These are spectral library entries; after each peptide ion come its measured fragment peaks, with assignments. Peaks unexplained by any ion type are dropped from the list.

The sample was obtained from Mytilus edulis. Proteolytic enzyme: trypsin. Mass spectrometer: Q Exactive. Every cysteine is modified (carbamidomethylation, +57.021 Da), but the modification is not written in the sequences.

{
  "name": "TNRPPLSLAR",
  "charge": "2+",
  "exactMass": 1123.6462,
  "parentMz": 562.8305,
  "Mz": [86.0967, 87.0555, 112.0869, 157.1082, 158.0923, 173.1281, 175.1187, 195.1114, 198.0873, 199.0707, 201.1228, 216.0974, 229.1292, 344.2030, 355.1725, 372.1979, 377.2345, 440.2585, 446.2710, 446.7701, 553.8239, 656.4078, 735.4500, 736.4330, 753.4604, 766.4235, 851.5055, 879.5073, 892.5361, 950.5452],
  "i": [414, 61, 203, 20, 112, 133, 430, 22, 20, 21, 84, 112, 96, 70, 61, 399, 191, 22, 56, 78, 148, 191, 28, 87, 1000, 116, 85, 76, 23, 132],
  "annotation": ["imm. L/I", "imm. N", "imm. R-NH3", "y1-H2O", "y1-NH3", "int LS-CO", "y1", "int PP", "b2-H2O", "b2-NH3", "int LS", "b2", "y2-NH3", "a3", "b3-NH3", "b3", "y7++", "b8++", "y4", "y8-NH3++", "precursor-H2O++", "y6", "y7-H2O", "y7-NH3", "y7", "b7", "a8", "b8", "y8-NH3", "b9"]
}
Match probability: 99%

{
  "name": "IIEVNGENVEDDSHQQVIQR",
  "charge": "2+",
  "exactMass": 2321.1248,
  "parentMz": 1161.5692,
  "Mz": [175.1188, 199.1793, 227.1750, 356.2165, 416.2599, 771.4515, 908.5095, 995.5351, 1354.6423, 1567.7306, 1753.8342],
  "i": [323, 382, 350, 245, 337, 274, 262, 1000, 847, 353, 298],
  "annotation": ["y1", "a2", "b2", "b3", "y3", "y6", "y7", "y8", "y11", "y13", "y15"]
}
Match probability: 99%

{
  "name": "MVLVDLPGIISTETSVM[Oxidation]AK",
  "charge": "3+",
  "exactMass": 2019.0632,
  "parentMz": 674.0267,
  "Mz": [147.1115, 171.0754, 185.1646, 189.0858, 201.1218, 203.1198, 213.1589, 218.1491, 229.1185, 231.1147, 268.1638, 328.1855, 344.1983, 365.1849, 464.2500, 652.3278, 671.3768, 781.3755, 905.4471, 969.4465],
  "i": [158, 235, 307, 265, 243, 1000, 240, 147, 144, 640, 252, 328, 396, 323, 231, 753, 254, 242, 296, 845],
  "annotation": ["y1", "int ST-H2O", "int VL-CO", "int ST", "y2-NH3", "a2", "int VL", "y2", "int DL", "b2", "int LPG", "int LVD", "b3", "y3", "y4", "y6", "b6", "y7", "y9-CH4SO", "y9"]
}
Match probability: 99%